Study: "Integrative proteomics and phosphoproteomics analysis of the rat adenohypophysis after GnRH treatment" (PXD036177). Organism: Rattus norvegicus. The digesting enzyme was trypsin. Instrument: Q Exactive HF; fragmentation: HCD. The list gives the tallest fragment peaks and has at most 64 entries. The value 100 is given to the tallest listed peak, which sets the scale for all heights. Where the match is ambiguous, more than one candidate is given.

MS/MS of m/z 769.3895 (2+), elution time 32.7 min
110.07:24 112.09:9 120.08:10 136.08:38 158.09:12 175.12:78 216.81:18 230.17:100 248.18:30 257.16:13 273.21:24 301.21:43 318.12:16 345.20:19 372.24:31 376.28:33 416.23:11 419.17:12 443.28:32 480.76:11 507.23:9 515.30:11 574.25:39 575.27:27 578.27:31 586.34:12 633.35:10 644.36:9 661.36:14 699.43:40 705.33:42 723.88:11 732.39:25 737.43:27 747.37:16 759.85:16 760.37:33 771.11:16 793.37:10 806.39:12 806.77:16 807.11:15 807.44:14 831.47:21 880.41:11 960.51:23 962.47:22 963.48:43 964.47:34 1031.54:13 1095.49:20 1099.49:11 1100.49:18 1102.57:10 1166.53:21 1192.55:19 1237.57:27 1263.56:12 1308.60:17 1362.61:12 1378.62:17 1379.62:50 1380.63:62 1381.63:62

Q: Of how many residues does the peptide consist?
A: 13 residues in total.

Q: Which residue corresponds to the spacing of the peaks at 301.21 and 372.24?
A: The spacing of 71.03 matches alanine (A), whose residue mass is 71.04.

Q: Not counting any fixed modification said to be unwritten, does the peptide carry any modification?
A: Yes. Present: a TMT 6/10/11-plex tag on the N-terminus and carbamidomethylation on C12.

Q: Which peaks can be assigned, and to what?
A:
y1+: 175.12
y4+: 507.23
y5+: 578.27
y7+: 806.39
y9+: 964.47
y10+: 1095.49
y11+: 1166.53
y12+: 1237.57
b1+: 301.21
b2+: 372.24
b3+: 443.28
b5+: 661.36
b6+: 732.39
b7+: 831.47
b8+: 960.51
b9+: 1031.54
b10+: 1102.57
y1-NH3+: 158.09
y2-NH3+: 318.12
y3-NH3+: 419.17
y11-NH3++: 575.27
a1+: 273.21
parent-H2O++: 760.37
immonium R-NH3: 112.09
whole tag: 230.17

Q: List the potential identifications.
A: {"[+229.1629]-AAAMSAVEAATC[+57.0215]R": 0.99}

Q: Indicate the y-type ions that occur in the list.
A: y1, y4, y5, y7, y9, y10, y11 and y12.

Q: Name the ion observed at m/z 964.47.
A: The ion y9+ gives the peak at m/z 964.47; it corresponds to the last 9 residues (SAVEAATCR), charge 1+.

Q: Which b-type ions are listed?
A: b1, b2, b3, b5, b6, b7, b8, b9 and b10.